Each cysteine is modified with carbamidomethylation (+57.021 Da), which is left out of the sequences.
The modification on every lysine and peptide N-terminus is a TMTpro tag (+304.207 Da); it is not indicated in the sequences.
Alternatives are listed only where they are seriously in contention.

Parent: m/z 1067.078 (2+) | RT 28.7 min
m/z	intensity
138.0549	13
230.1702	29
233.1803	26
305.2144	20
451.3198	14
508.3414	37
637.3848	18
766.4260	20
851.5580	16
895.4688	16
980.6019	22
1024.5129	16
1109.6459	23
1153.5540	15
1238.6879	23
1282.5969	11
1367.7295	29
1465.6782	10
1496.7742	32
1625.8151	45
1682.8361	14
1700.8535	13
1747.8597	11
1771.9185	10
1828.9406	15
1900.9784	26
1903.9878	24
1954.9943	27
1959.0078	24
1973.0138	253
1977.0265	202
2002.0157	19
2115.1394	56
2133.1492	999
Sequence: GGKEEEEEEGK, high
Theoretical neutral mass: 2132.1419 Da | Bond coverage: 9 of 10 | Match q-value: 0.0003 | Taxon: Rattus norvegicus | Measured neutral mass: 2132.141 Da
Annotated peaks: 305.2144 is tag ion, 451.3198 is y1, 508.3414 is y2, 637.3848 is y3, 766.4260 is y4, 851.5580 is b3, 895.4688 is y5, 980.6019 is b4, 1024.5129 is y6, 1109.6459 is b5, 1153.5540 is y7, 1238.6879 is b6, 1282.5969 is y8, 1367.7295 is b7, 1496.7742 is b8, 1625.8151 is b9, 1682.8361 is b10, 1771.9185 is y10, 2133.1492 is p

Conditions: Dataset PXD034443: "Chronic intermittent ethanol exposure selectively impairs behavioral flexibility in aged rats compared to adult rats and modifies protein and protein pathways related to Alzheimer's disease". Taxon: Rattus norvegicus. Experimental condition: material: hippocampus; time: aged (70 weeks old at start); tmt mix: ethanol gavage and water gavage rats; fraction: 15. enzyme=trypsin. Spectra were acquired on Q Exactive HF.